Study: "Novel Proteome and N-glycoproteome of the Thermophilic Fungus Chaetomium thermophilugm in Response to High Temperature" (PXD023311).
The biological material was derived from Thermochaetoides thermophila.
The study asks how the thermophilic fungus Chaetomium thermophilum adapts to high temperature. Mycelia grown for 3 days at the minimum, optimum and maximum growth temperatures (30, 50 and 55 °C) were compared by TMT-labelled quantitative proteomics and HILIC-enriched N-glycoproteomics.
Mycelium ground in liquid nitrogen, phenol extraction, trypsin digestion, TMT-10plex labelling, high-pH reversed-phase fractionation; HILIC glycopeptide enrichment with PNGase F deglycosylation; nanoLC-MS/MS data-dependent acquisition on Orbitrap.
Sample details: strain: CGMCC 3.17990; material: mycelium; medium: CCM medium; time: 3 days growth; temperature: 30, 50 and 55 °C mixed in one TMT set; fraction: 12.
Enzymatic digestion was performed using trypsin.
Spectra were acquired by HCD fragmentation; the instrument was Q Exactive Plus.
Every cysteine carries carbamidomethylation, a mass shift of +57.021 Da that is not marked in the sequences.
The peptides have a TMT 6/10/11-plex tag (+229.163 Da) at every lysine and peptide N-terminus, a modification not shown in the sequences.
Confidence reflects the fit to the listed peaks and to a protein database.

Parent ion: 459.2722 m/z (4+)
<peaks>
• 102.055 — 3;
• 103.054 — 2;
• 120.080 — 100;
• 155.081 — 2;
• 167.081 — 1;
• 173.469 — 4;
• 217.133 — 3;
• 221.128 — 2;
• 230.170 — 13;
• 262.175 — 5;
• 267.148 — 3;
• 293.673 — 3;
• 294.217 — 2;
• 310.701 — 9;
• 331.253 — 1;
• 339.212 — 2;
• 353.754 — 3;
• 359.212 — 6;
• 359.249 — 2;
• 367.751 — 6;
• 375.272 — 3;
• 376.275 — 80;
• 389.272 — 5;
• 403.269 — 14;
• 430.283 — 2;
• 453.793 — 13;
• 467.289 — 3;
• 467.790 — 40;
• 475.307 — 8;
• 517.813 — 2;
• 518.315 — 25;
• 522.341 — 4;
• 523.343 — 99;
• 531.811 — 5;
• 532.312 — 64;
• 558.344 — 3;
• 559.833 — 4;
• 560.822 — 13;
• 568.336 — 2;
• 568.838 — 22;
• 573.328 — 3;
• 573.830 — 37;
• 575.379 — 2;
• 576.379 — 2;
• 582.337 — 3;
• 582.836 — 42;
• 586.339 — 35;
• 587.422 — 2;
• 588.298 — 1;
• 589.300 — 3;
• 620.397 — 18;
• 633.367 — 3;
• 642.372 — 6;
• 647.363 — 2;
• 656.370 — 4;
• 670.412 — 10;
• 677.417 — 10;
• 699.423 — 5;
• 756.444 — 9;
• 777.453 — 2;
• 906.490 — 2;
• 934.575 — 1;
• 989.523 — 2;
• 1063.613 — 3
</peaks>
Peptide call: KFAEETFFK [almost certain, 99%]
Modifications: only the fixed ones
Explained intensity: 67%
Bond coverage: 8 of 8
Organism: Chaetomium thermophilum
Peak assignments:
| m/z | ion |
|---|---|
| 102.055 | imm E |
| 120.080 | imm F |
| 230.170 | whole tag |
| 262.175 | y2++ |
| 294.217 | b1++ |
| 359.249 | y1-NH3 |
| 367.751 | b2++ |
| 376.275 | y1 |
| 403.269 | b3++ |
| 467.790 | b4++ |
| 523.343 | y2 |
| 532.312 | b5++ |
| 573.830 | b6-H2O++ |
| 582.836 | b6++ |
| 587.422 | b1 |
| 647.363 | b7-H2O++ |
| 656.370 | b7++ |
| 670.412 | y3 |
| 934.575 | b4 |
| 1063.613 | b5 |